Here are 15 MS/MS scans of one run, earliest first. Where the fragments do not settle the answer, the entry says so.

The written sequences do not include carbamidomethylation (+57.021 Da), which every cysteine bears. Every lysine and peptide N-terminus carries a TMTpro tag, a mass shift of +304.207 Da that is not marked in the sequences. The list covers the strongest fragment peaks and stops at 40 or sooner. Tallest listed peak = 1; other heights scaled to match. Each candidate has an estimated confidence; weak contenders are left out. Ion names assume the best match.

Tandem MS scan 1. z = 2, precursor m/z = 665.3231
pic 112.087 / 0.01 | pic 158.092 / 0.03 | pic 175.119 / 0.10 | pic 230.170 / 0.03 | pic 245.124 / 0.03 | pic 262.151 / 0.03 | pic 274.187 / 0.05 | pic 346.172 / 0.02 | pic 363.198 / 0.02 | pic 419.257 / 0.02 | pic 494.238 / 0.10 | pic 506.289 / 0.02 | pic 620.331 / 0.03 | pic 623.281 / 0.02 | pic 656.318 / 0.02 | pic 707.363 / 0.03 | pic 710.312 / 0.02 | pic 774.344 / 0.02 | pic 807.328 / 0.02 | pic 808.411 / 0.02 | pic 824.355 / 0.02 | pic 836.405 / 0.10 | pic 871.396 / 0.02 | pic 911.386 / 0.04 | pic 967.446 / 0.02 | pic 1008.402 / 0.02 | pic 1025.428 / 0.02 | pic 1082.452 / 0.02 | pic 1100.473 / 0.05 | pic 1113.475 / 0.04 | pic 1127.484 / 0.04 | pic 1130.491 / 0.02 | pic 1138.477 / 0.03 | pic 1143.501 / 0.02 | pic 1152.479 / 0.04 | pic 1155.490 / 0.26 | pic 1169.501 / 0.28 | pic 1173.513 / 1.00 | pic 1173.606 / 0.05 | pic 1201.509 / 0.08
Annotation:
175.119	y1 +R
262.151	y2 +S
363.198	y3 +T
494.238	y4 +M
623.281	y5 +E
710.312	y6 +S
824.355	y7 +N
911.386	y8 +S
419.257	b1 +N
506.289	b2 +S
620.331	b3 +N
707.363	b4 +S
836.405	b5 +E
967.446	b6 +M
158.092	y1-NH3
245.124	y2-NH3
346.172	y3-NH3
807.328	y7-NH3
808.411	a5
656.318	precursor-H2O²⁺
112.087	imm R-NH3
Proposed sequence: NSNSEMTSR, 99%
Formula: C45[13C]7H89N15[15N]2O21S
Backbone bonds with an ion: 8 of 8

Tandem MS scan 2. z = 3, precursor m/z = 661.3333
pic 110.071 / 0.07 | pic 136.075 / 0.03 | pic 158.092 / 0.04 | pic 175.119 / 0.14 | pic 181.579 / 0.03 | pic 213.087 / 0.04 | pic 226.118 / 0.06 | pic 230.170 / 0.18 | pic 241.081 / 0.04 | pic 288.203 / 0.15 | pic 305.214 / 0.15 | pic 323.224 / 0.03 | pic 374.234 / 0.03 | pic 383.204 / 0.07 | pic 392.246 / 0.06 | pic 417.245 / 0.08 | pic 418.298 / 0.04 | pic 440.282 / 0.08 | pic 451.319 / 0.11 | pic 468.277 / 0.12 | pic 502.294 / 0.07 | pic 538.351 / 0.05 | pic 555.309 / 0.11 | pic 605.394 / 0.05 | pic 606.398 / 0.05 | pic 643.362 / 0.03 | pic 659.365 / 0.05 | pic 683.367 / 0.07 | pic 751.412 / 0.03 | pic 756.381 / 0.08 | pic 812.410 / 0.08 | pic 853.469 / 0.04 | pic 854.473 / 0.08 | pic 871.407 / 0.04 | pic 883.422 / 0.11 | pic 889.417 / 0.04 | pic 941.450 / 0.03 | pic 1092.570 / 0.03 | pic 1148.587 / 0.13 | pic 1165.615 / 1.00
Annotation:
451.319	y1 +K
538.351	y2 +S
392.246	b1 +S
555.309	b2 +Y
683.367	b3 +Q
812.410	b4 +E
941.450	b5 +E
136.075	imm Y
305.214	tag ion
Proposed sequence: SYQEEEADSTSK, 90%
Formula: C71[13C]14H134N16[15N]4O33
Backbone bonds with an ion: 7 of 11

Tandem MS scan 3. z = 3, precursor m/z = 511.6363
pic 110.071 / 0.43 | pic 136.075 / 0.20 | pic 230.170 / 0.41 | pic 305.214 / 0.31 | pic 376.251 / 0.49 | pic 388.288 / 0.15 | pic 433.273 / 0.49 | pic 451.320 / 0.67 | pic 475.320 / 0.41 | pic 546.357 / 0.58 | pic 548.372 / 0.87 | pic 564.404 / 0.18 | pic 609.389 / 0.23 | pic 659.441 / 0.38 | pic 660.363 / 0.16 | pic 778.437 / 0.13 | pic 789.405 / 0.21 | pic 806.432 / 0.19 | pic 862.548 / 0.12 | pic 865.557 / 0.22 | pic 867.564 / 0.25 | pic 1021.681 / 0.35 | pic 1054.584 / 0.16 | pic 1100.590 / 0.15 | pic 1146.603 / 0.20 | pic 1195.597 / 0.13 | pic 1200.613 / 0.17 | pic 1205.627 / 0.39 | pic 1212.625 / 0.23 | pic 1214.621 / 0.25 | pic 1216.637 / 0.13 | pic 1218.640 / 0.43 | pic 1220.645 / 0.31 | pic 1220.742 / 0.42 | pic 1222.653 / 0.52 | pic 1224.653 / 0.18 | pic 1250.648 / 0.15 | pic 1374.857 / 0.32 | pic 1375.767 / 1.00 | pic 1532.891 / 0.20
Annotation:
451.320	y1 +K
564.404	y2 +I
806.432	b4
660.363	b3-NH3
789.405	b4-NH3
778.437	a4
1532.891	precursor
136.075	imm Y
305.214	tag ion
Proposed sequence: TRDEYIK, 90%
Formula: C56[13C]14H115N13[15N]4O20
Backbone bonds with an ion: 3 of 6

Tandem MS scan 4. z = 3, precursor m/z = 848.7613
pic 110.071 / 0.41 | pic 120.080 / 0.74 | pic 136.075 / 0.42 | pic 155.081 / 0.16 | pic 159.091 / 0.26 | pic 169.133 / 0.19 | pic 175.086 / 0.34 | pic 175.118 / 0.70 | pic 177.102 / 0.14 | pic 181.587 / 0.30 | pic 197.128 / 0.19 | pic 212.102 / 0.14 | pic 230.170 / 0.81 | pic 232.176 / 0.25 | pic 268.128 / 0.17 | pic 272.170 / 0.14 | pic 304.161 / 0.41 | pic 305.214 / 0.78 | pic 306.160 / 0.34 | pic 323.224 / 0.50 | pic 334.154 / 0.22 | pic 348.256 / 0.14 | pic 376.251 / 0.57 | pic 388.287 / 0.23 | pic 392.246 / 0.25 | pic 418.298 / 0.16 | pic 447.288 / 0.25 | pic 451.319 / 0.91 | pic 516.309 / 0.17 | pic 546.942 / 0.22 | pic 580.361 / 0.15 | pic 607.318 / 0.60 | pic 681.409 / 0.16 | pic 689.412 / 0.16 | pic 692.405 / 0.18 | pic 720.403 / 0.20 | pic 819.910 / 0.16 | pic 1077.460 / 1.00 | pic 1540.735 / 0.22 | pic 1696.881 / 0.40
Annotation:
451.319	y1 +K
580.361	y2 +E
681.409	y3 +T
305.214	tag ion
Proposed sequence: ETEEESETPVEADLTEK, 60% / something else, 40%

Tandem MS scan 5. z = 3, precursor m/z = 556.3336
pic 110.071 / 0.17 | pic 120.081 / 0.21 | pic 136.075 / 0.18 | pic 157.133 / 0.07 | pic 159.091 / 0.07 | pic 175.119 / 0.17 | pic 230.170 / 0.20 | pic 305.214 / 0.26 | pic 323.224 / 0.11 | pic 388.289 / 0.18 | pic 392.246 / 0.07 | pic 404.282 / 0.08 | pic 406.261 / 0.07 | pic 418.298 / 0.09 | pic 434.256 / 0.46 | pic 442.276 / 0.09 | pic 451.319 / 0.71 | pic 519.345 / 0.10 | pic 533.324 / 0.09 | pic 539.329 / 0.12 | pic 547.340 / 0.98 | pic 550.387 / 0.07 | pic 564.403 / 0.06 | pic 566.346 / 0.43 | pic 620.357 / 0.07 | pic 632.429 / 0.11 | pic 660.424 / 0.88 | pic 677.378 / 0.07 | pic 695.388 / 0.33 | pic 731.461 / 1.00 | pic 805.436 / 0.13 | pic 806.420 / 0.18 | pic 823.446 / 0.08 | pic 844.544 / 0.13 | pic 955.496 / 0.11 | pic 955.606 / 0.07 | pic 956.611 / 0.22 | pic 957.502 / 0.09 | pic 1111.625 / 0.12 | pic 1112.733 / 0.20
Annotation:
451.319	y1 +K
566.346	y2 +D
695.388	y3 +E
823.446	y4 +Q
434.256	b1 +E
547.340	b2 +L
660.424	b3 +I
731.461	b4 +A
844.544	b5 +L
677.378	y3-H2O
805.436	y4-H2O
806.420	y4-NH3
406.261	a1
519.345	a2
632.429	a3
305.214	tag ion
Proposed sequence: ELIALQEDK, 99%
Formula: C62[13C]14H129N13[15N]4O23
Backbone bonds with an ion: 8 of 8

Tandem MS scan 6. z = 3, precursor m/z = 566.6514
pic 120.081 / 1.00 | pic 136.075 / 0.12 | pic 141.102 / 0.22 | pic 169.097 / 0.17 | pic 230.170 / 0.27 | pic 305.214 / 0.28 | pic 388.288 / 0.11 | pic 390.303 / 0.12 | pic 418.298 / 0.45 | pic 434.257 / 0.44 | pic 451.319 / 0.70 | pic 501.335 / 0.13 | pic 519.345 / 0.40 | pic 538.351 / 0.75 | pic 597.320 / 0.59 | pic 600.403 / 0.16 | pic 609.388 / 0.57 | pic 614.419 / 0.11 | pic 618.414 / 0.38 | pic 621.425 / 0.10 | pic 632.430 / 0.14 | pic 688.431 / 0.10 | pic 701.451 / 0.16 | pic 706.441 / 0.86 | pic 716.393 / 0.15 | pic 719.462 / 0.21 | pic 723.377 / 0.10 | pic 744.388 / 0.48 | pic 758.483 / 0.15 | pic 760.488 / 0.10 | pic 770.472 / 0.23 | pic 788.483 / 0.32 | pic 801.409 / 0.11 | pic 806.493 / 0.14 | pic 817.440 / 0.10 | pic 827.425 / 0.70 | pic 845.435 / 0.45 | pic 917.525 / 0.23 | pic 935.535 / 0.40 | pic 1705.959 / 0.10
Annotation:
451.319	y1 +K
538.351	y2 +S
609.388	y3 +A
706.441	y4 +P
434.257	b1 +E
597.320	b2 +Y
744.388	b3 +F
845.435	b4 +T
688.431	y4-H2O
827.425	b4-H2O
716.393	a3
817.440	a4
141.102	int. PA-CO
169.097	int. PA
120.081	imm F
136.075	imm Y
305.214	tag ion
Proposed sequence: EYFTFPASK, 99%
Formula: C69[13C]14H122N12[15N]4O21
Backbone bonds with an ion: 8 of 8

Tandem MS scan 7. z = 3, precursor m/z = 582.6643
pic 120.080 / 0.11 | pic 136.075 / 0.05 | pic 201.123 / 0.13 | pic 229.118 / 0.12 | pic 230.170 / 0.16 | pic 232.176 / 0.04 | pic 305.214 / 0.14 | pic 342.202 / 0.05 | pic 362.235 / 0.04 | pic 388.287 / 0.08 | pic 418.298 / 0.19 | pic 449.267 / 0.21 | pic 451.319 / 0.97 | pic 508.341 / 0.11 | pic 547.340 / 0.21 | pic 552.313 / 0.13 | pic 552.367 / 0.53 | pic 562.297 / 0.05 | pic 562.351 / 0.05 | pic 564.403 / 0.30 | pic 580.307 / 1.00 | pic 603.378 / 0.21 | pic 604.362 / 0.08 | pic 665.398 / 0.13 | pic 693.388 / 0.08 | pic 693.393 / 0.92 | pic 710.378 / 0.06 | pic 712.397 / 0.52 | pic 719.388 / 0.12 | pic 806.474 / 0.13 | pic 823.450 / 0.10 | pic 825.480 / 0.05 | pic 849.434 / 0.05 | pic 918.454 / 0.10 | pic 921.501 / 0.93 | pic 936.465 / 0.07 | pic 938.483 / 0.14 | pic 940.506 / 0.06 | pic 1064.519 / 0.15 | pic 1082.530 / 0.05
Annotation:
451.319	y1 +K
552.367	y2 +T
712.397	y3 +C
825.480	y4 +I
940.506	y5 +D
362.235	b1 +G
449.267	b2 +S
580.307	b3 +M
693.393	b4 +I
806.474	b5 +L
921.501	b6 +D
562.297	b3-H2O
552.313	a3
665.398	a4
201.123	int. LD-CO
229.118	int. LD
342.202	int. ILD
305.214	tag ion
Proposed sequence: GSMILDICTK, 99%
Formula: C63[13C]14H134N14[15N]4O22S2
Backbone bonds with an ion: 9 of 9

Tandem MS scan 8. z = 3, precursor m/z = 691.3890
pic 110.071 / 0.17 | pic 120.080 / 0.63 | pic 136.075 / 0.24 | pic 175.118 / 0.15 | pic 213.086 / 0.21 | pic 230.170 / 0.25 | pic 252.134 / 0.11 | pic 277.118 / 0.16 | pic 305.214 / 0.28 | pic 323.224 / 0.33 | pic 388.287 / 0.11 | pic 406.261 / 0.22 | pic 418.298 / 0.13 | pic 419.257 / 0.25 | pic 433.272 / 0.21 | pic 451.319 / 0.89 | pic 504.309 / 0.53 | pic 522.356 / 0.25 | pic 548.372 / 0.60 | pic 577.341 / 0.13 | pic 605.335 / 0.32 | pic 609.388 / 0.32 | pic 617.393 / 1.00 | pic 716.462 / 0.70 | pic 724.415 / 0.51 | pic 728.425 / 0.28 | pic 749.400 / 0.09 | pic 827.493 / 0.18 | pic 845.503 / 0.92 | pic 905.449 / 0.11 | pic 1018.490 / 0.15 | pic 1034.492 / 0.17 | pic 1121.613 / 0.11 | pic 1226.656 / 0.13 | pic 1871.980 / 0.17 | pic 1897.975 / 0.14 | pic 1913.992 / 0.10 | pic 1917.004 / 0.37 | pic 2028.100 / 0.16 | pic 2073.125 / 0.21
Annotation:
451.319	y1 +K
522.356	y2 +A
609.388	y3 +S
724.415	y4 +D
419.257	y5²⁺ +I
433.272	b1 +Q
504.309	b2 +A
617.393	b3 +L
716.462	b4 +V
845.503	b5 +E
1121.613	b7 +FE
827.493	b5-H2O
277.118	int. EF
120.080	imm F
305.214	tag ion
Proposed sequence: QALVEFENIDSAK, 99%
Formula: C80[13C]14H152N18[15N]4O29
Backbone bonds with an ion: 11 of 12

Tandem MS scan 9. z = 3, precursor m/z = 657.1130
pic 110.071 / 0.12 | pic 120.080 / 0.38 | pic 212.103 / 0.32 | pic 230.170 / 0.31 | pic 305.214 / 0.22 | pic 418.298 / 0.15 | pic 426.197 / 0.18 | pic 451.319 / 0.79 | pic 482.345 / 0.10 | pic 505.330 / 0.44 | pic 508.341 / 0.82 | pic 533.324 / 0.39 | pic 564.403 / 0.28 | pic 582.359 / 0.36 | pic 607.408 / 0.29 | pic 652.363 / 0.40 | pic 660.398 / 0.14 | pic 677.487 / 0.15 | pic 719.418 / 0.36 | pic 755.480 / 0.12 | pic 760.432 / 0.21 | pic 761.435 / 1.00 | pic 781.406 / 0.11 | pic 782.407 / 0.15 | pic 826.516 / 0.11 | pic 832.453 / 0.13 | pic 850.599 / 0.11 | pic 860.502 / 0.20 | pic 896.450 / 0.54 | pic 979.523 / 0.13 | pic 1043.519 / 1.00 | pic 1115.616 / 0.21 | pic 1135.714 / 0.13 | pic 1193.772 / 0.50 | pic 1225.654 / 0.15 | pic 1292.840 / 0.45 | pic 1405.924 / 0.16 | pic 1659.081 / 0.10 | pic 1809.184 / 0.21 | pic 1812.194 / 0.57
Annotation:
451.319	y1 +K
564.403	y2 +L
677.487	y3 +L
418.298	b1 +L
850.599	b2 +K
1193.772	b5 +TLE
1292.840	b6 +V
1405.924	b7 +L
305.214	tag ion
Proposed sequence: LKTLEVLLK, 85% / something else, 15%
Formula: C74[13C]21H168N14[15N]6O22
Backbone bonds with an ion: 6 of 8

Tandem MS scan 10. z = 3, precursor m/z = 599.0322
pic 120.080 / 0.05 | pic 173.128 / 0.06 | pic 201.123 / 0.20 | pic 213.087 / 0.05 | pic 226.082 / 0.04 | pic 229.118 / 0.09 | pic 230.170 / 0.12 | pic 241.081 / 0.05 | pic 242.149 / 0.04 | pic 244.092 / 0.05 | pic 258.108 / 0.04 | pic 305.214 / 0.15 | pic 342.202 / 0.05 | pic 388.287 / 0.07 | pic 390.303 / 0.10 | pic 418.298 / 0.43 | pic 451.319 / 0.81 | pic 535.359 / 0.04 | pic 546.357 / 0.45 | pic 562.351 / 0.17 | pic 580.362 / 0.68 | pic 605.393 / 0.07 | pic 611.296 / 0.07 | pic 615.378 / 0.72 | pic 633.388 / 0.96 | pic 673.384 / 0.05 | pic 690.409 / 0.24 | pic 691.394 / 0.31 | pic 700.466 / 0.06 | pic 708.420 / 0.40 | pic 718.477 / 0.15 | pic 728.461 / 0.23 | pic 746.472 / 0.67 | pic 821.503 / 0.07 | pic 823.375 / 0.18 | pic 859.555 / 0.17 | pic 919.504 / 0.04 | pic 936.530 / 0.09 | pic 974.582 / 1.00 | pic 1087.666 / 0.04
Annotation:
451.319	y1 +K
580.362	y2 +E
708.420	y3 +Q
821.503	y4 +I
936.530	y5 +D
418.298	b1 +I
546.357	b2 +Q
633.388	b3 +S
746.472	b4 +L
859.555	b5 +L
974.582	b6 +D
1087.666	b7 +I
562.351	y2-H2O
690.409	y3-H2O
691.394	y3-NH3
919.504	y5-NH3
615.378	b3-H2O
728.461	b4-H2O
390.303	a1
605.393	a3
718.477	a4
173.128	int. SL-CO
201.123	int. SL
229.118	int. LD
242.149	int. IQ
258.108	int. QE
342.202	int. LLD
305.214	tag ion
Proposed sequence: IQSLLDIQEK, 99%
Formula: C68[13C]14H141N15[15N]4O24
Backbone bonds with an ion: 9 of 9

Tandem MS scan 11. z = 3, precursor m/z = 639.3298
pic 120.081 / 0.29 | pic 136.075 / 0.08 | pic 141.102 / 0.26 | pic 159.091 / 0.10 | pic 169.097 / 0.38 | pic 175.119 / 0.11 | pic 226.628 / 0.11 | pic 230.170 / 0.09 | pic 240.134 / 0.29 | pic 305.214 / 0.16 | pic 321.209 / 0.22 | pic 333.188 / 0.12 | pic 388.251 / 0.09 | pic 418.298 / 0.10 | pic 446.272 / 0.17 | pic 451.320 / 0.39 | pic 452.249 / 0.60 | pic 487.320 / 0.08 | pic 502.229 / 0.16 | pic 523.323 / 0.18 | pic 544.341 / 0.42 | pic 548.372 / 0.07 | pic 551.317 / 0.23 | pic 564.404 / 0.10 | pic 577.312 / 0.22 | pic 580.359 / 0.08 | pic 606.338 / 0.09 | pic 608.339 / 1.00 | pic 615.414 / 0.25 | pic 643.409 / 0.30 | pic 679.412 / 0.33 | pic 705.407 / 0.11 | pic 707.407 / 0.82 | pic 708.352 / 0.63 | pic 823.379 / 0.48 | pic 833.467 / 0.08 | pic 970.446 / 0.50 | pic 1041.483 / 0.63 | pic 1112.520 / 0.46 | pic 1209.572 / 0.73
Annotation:
175.119	y1 +R
333.188	y3 +TG
446.272	y4 +L
577.312	y5 +M
708.352	y6 +M
823.379	y7 +D
970.446	y8 +F
1041.483	y9 +A
1112.520	y10 +A
1209.572	y11 +P
452.249	b1 +M[Oxidation]
551.317	b2 +V
608.339	b3 +G
707.407	b4 +V
487.320	b2-CH4SO
544.341	b3-CH4SO
643.409	b4-CH4SO
523.323	a2
679.412	a4
141.102	int. PA-CO
169.097	int. PA
240.134	int. PAA
502.229	int. PAAFD
120.081	imm F
305.214	tag ion
Proposed sequence: M[Oxidation]VGVPAAFDMMLTGR, 99%
Formula: C77[13C]7H139N19[15N]2O23S3
Backbone bonds with an ion: 13 of 14

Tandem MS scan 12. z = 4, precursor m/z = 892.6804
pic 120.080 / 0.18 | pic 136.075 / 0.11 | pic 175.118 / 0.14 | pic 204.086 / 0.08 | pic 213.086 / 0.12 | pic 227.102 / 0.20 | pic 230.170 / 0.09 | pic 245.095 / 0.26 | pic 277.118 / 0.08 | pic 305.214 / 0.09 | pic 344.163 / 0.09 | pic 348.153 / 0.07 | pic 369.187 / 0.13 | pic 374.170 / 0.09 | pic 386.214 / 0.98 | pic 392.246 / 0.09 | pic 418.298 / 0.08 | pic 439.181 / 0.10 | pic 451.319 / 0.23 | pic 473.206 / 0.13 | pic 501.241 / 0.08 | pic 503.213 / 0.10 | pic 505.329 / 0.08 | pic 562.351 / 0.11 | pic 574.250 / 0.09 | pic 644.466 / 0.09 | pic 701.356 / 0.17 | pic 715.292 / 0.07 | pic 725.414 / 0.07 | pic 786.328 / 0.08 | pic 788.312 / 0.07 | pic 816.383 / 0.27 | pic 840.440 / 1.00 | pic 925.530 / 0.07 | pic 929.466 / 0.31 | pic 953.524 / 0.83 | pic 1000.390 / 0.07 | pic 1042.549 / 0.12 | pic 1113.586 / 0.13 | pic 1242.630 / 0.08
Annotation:
175.118	y1 +R
386.214	y3 +PN
501.241	y4 +D
701.356	y6 +TV
816.383	y7 +D
929.466	y8 +L
1042.549	y9 +I
1113.586	y10 +A
1242.630	y11 +E
392.246	b1 +S
505.329	b2 +L
562.351	b3 +G
725.414	b4 +Y
840.440	b5 +D
953.524	b6 +L
369.187	y3-NH3
925.530	a6
213.086	int. PD
227.102	int. EP
245.095	int. PM[Oxidation]
277.118	int. EF
344.163	int. PM[Oxidation]V
348.153	int. FEA
374.170	int. PEF
439.181	int. EPDP
473.206	int. DLPM[Oxidation]
503.213	int. PEFE
574.250	int. PEFEA
715.292	int. PDPEFE
120.080	imm F
136.075	imm Y
305.214	tag ion
Proposed sequence: SLGYDLPM[Oxidation]VEEGEPDPEFEAILDTVDPNR, 99%
Formula: C150[13C]7H240N34[15N]2O56S
Backbone bonds with an ion: 15 of 28

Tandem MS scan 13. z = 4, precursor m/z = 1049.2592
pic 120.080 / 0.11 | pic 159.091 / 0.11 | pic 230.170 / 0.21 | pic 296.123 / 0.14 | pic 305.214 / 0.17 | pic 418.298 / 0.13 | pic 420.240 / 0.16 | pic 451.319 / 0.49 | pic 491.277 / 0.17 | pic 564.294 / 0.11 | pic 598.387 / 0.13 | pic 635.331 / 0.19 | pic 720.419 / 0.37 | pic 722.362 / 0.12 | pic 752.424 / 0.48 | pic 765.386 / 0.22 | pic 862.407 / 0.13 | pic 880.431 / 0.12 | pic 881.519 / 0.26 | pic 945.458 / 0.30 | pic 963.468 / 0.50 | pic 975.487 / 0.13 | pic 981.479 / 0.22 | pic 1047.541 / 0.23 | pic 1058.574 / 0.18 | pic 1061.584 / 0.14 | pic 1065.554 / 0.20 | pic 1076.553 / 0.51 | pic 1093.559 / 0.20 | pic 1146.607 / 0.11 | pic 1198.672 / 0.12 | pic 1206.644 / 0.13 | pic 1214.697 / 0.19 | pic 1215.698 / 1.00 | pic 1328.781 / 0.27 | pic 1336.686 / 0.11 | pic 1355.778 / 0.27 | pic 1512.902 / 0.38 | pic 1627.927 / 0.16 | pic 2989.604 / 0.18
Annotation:
451.319	y1 +K
720.419	y4 +PGD
1065.554	y7 +MDV
491.277	b2 +AD
862.407	b5 +PNC
975.487	b6 +I
1047.541	y7-H2O
159.091	imm W
305.214	tag ion
Proposed sequence: ADPNCIVNDLLTPCSPGDPGAIEMTWMDVPGDK, 60% / something else, 40%

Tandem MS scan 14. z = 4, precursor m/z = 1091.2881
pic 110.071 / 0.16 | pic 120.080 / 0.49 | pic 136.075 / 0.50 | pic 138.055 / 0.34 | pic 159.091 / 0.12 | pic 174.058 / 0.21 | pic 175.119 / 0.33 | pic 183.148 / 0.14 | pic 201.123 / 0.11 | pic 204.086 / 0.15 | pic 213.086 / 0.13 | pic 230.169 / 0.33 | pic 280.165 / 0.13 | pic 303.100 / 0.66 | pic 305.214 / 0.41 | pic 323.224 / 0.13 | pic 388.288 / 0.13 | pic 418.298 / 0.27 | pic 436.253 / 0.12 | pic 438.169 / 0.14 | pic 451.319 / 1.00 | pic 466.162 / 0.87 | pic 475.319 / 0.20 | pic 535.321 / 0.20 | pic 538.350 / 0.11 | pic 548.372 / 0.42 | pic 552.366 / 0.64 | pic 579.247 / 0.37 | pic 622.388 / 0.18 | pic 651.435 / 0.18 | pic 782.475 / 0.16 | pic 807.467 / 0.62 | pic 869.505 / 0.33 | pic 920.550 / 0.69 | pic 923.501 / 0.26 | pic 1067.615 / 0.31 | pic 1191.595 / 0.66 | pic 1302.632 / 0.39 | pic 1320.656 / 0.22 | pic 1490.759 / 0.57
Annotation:
451.319	y1 +K
552.366	y2 +T
651.435	y3 +V
782.475	y4 +M
869.505	y5 +S
475.319	b2 +GL
622.388	b3 +F
807.467	b5 +GQ
920.550	b6 +L
1067.615	b7 +F
120.080	imm F
305.214	tag ion
Proposed sequence: GLFGQLFCDFGEEMVLTDSNGEQPLSAM[Oxidation]VSMVTK, 60% / GLFGQLFCDFGEEM[Oxidation]VLTDSNGEQPLSAMVSMVTK, 25%
Same sequence; the site is what is uncertain.

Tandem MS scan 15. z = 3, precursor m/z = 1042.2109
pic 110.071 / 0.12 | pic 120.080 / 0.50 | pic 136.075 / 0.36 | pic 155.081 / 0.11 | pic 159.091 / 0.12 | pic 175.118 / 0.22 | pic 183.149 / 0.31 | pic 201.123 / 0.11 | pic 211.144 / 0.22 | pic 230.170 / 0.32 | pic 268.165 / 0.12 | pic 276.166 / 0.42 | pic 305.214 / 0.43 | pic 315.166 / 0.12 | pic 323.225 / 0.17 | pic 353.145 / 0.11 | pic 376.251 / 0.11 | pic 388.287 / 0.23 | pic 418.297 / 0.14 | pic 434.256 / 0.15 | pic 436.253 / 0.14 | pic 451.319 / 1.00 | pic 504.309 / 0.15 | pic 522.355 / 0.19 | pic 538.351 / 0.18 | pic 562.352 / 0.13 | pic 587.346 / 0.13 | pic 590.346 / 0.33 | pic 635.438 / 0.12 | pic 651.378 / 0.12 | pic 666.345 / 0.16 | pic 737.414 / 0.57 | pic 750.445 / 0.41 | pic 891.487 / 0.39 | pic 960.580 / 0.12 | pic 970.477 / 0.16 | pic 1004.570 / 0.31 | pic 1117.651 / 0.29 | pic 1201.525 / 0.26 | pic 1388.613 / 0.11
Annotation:
175.118	y1 +R
276.166	y2 +T
434.256	b1 +E
590.346	b3 +GV
737.414	b4 +F
891.487	b6 +PG
1004.570	b7 +L
1117.651	b8 +I
562.352	a3
268.165	int. PGL
315.166	int. LNS
120.080	imm F
136.075	imm Y
305.214	tag ion
Proposed sequence: EGVFPGLIPILNSYLENMEVDVDTR, 90%
Formula: C134[13C]7H223N31[15N]2O44S
Backbone bonds with an ion: 8 of 24

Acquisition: The sample was obtained from Mus musculus. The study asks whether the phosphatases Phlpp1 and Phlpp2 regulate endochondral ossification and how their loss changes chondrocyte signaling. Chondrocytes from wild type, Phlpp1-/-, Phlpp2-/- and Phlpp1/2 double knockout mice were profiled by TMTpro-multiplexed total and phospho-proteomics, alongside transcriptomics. Sample conditions: material: chondrocytes; extract: total protein (unenriched); fraction: 01. The sample was digested using trypsin. Source instrument: Orbitrap Fusion Lumos.